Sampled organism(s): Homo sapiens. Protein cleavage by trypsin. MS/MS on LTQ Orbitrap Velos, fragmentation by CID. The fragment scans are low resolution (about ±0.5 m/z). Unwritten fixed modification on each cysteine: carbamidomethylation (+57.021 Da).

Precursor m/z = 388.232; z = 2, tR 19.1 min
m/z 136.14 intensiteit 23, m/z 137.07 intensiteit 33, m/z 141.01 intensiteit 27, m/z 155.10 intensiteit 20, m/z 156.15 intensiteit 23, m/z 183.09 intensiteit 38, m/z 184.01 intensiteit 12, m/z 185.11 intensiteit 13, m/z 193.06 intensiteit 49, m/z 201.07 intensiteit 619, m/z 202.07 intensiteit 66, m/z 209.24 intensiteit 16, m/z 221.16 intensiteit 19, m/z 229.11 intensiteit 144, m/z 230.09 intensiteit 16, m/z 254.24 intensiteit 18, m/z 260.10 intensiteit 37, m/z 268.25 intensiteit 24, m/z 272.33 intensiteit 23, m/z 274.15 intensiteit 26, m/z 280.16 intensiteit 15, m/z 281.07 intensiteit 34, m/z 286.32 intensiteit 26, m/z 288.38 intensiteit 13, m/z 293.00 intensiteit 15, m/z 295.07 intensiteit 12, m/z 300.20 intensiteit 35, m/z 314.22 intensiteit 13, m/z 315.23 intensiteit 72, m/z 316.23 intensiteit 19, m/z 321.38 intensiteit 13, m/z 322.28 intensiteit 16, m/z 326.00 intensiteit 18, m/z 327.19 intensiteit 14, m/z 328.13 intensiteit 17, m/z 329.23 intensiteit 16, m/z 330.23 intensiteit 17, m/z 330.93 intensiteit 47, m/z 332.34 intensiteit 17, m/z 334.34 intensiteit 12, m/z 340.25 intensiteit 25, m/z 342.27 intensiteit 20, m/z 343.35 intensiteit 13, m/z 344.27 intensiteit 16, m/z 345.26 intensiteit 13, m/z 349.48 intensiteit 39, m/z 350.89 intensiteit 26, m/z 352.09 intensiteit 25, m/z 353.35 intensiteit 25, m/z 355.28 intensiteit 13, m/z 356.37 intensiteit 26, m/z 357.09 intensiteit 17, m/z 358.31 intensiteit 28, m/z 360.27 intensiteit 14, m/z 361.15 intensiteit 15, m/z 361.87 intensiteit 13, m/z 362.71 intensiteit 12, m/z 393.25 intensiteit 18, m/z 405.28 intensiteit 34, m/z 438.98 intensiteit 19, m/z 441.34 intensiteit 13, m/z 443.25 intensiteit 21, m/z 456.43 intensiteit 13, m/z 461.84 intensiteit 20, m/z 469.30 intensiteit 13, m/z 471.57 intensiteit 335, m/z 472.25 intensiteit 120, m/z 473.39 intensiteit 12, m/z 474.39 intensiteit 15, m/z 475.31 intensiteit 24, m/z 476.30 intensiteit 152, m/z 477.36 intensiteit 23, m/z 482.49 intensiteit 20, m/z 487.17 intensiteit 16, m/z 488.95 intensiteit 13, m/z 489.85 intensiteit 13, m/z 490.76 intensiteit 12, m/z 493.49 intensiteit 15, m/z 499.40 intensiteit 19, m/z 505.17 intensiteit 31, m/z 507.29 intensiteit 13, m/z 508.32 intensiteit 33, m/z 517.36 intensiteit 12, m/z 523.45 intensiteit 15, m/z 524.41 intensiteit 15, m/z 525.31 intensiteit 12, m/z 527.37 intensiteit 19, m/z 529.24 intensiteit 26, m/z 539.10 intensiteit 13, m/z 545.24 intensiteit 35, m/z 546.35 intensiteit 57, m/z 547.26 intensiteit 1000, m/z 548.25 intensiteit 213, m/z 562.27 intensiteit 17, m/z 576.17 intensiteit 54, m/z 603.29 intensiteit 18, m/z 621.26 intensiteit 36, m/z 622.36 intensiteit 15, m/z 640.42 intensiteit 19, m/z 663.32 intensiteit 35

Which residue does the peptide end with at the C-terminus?
K, lysine.

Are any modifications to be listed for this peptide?
Yes, the peptide has a heavy SILAC label on K7.

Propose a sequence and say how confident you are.
DIAAHIK[Label:13C(6)15N(2)] (0.99)

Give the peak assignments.
| m/z | ion |
|---|---|
| 155.10 | y1 +K[Label:13C(6)15N(2)] |
| 268.25 | y2 +I |
| 405.28 | y3 +H |
| 476.30 | y4 +A |
| 547.26 | y5 +A |
| 229.11 | b2 +DI |
| 300.20 | b3 +A |
| 508.32 | b5 +AH |
| 621.26 | b6 +I |
| 137.07 | y1-H2O |
| 201.07 | a2 |
| 477.36 | y4 M+1 |
| 548.25 | y5 M+1 |
| 622.36 | b6 M+1 |

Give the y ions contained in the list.
y1, y2, y3, y4 and y5.